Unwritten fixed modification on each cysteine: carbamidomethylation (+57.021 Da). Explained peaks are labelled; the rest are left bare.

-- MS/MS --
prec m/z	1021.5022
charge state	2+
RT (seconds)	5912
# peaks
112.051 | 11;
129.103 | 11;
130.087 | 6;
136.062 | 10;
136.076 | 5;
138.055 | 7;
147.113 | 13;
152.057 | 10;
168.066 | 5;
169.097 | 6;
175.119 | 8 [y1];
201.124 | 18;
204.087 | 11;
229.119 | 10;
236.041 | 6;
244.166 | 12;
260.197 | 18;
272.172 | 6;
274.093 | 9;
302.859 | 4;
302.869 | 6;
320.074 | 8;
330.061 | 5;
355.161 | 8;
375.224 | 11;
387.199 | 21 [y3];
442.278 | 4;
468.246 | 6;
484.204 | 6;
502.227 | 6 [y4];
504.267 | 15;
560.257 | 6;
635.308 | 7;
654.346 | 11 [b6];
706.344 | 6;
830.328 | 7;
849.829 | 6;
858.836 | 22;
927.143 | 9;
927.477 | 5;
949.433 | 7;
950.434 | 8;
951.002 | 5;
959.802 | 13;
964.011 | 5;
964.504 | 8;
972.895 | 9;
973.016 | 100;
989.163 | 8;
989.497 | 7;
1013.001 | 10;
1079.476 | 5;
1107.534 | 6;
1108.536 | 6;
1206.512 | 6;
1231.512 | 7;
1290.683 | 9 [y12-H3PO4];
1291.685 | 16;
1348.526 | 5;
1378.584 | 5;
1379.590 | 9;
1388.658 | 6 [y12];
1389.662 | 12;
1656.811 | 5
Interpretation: TPLENVPGNLS(ph)PIKDPDR - weak
Observed mass: 2040.990 Da

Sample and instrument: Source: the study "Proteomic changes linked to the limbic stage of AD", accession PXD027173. Organism: Homo sapiens. Cryostat sections lysed in SDS/DTT, alkylated, ethanol precipitated; lysines chemically acetylated with NAS-d3 for global/acetylome, or Fe(III)-IMAC phosphopeptide enrichment; tryptic digestion; nanoLC C18 on Q Exactive HF-X, top20 or top15 DDA. Conditions of this sample: material: brain tissue, entorhinal cortex; clinical group: Alzheimer's disease (Braak stage III-IV); extract: Fe(III)-IMAC phosphopeptide enrichment. enzyme=trypsin. Fragmented by HCD.